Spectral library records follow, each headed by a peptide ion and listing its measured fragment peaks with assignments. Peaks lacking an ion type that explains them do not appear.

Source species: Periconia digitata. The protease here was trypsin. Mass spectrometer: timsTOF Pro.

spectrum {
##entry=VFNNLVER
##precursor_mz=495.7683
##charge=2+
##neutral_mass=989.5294
      m/z abundance       Ion
-----------------------------
  247.144         3      b(2)
  304.159         4      y(2)
  327.203         2 internal-NLV
  342.173         3 internal-NNL
  403.229        13      y(3)
  458.199         4  b(4)-NH3
  475.221         3      b(4)
  486.762         2 precursor-H2O^2
  516.310        13      y(4)
  588.305         3      b(5)
  613.327         5  y(5)-NH3
  630.352        31      y(5)
  727.367        21  y(6)-NH3
  744.395       100      y(6)
  891.460        53      y(7)
}
Certainty: 0.99